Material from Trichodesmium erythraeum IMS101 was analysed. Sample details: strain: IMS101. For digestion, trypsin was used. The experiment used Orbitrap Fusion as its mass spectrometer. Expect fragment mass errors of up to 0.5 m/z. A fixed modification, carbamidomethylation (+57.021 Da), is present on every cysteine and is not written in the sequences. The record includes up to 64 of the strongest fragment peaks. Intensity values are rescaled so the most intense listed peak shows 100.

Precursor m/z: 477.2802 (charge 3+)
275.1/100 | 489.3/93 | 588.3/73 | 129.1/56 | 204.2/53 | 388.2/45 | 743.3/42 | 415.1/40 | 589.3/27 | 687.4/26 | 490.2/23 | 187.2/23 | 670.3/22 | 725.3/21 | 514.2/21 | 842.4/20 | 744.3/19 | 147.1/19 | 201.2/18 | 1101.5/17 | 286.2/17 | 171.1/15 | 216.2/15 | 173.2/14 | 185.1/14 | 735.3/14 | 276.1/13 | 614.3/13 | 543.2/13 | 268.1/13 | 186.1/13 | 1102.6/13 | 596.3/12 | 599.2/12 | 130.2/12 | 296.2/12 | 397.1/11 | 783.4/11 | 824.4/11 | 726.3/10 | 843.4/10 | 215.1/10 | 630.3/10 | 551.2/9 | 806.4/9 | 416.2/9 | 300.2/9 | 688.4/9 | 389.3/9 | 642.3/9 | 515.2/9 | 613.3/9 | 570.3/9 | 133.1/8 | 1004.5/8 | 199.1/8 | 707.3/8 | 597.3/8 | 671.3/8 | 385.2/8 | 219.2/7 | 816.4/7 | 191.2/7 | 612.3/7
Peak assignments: y1-18 at 129.1, y1 at 147.1, a2 at 173.2, y2-17 at 187.2, b2 at 201.2, y2 at 204.2, y3 at 275.1, y4 at 388.2, y4 13C at 389.3, y5 at 489.3, y5 13C at 490.2, y11^2 at 551.2, y6-18 at 570.3, y6 at 588.3, y6 13C at 589.3, b6-18 at 596.3, b6 at 614.3, b13^2 at 642.3, y7 at 687.4, y7 13C at 688.4, b7 at 743.3, b7 13C at 744.3, y8 at 816.4, b8-18 at 824.4, b8 at 842.4, b8 13C at 843.4, y10 at 1004.5, y11 at 1101.5, y11 13C at 1102.6
Match: LSKPSTEVVTIAGK (very high, 99%)
Elemental formula: C63H112N16O21
Calculated monoisotopic mass: 1428.8188 Da
Intensity explained: 65%
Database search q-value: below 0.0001
Organism: Trichodesmium erythraeum
Neutral mass: 1428.819 Da
Order not shown by the fragments: L1-S2, S5-T6